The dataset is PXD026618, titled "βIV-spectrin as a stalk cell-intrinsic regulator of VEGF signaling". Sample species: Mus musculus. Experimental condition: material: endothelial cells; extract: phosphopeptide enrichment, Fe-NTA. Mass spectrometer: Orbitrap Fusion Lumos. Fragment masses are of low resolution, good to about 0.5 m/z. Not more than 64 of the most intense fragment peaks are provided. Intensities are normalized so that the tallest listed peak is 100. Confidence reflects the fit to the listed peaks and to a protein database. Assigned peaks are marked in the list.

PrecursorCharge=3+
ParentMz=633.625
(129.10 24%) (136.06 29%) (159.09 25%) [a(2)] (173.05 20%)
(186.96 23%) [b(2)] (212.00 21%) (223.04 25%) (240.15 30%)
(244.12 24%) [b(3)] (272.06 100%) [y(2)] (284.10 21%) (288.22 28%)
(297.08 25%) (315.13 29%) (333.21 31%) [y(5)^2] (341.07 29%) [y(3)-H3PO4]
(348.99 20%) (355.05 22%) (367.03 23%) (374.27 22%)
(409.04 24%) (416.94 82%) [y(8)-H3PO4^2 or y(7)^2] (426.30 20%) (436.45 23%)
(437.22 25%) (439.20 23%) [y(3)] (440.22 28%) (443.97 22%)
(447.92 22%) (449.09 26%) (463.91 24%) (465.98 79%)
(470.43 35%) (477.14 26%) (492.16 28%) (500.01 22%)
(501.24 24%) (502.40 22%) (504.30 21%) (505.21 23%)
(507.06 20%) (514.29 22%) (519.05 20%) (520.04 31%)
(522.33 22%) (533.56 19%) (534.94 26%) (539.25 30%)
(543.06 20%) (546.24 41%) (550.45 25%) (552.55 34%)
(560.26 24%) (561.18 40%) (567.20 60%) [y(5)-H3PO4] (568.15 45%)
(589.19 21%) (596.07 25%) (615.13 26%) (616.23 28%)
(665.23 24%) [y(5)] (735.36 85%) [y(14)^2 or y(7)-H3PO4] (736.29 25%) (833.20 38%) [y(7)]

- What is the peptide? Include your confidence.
  1) GEGVSQVGPGTPPAPES(ph)PR (prob. 99%)

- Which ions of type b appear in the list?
  b2 and b3.

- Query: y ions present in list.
  y2, y3, y5 and y7.

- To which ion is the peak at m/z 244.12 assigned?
  It is b(3) at m/z 244.12: the first 3 residues (GEG), charge 1+.

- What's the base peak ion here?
  That peak, m/z 272.06, is y(2): the last 2 residues (PR), charge 1+.